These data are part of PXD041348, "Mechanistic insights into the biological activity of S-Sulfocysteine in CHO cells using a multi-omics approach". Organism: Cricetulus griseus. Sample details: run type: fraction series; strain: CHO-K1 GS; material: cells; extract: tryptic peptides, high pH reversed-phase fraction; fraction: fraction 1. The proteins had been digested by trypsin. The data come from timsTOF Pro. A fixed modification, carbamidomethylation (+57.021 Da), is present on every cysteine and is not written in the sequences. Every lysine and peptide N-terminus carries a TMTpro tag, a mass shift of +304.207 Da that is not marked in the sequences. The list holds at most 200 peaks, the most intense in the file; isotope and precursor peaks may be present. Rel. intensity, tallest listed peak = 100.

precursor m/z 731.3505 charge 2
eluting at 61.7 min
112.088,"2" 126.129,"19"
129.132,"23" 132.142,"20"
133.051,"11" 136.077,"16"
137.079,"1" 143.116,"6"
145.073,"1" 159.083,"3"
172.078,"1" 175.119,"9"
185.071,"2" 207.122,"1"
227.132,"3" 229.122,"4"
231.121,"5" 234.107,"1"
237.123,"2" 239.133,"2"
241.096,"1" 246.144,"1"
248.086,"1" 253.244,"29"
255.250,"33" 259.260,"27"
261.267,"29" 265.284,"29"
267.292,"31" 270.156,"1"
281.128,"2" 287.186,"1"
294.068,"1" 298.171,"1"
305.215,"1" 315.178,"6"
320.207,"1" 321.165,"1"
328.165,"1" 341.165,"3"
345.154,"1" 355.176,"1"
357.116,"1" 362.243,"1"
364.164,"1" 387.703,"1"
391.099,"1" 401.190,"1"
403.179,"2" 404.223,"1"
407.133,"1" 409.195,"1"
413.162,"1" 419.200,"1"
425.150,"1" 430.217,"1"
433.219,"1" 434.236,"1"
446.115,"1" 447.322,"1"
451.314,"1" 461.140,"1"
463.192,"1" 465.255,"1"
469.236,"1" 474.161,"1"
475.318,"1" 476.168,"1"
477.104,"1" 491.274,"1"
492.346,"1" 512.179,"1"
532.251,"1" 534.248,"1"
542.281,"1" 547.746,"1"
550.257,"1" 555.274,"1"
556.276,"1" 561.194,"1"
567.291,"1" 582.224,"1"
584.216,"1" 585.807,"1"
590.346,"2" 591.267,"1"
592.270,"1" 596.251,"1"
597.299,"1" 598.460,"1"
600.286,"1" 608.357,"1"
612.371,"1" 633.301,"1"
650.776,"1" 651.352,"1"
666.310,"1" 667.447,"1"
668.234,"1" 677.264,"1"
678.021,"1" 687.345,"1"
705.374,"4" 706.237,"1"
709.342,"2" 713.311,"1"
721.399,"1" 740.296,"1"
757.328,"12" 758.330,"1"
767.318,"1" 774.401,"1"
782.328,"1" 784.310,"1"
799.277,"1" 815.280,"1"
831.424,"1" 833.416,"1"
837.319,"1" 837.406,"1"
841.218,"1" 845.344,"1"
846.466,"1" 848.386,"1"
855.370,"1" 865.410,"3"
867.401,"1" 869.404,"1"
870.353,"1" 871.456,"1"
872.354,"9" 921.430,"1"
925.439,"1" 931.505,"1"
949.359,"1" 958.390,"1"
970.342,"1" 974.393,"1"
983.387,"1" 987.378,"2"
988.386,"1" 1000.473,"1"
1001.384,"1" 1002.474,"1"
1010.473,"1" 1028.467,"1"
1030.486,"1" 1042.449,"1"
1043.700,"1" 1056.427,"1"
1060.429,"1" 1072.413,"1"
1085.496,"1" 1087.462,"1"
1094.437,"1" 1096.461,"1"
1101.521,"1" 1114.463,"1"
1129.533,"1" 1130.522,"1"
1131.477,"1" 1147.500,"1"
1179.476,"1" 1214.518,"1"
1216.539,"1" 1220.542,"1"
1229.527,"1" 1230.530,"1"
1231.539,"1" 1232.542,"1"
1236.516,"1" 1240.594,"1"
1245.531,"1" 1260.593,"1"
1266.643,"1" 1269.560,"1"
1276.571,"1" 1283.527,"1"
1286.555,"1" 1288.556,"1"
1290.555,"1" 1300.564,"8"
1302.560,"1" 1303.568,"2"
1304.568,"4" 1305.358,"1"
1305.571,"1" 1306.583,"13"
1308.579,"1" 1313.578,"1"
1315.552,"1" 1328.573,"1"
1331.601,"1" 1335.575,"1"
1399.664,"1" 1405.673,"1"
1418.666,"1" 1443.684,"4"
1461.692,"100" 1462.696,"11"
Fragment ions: 175.119 = y1+, 434.236 = y4+, 597.299 = y5+, 757.328 = y6+, 872.354 = y7+, 987.378 = y8+, 475.318 = b2+, 590.346 = b3+, 705.374 = b4+, 865.410 = b5+, 1028.467 = b6+, 1216.539 = b8+, 315.178 = y3-H2O+, 740.296 = y6-NH3+, 447.322 = a2+, 837.406 = a5+, 1000.473 = a6+, 1461.692 = parent+, 112.088 = imm R-NH3, 136.077 = imm Y, 305.215 = tag ion, 126.129 = reporter ion, 129.132 = reporter ion, 132.142 = reporter ion, 137.079 = imm Y iso1, 758.330 = y6+ iso1, 988.386 = y8+ iso1, 1462.696 = parent+ iso1
Candidate: GIDDCYTSAR - 90%
Calculated monoisotopic mass: 1460.6890 Da; Error: -1.8 ppm; Intensity explained: 44%; Bond coverage: 7 of 9; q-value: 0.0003; Residues whose order the peaks leave open: G1-I2, T7-S8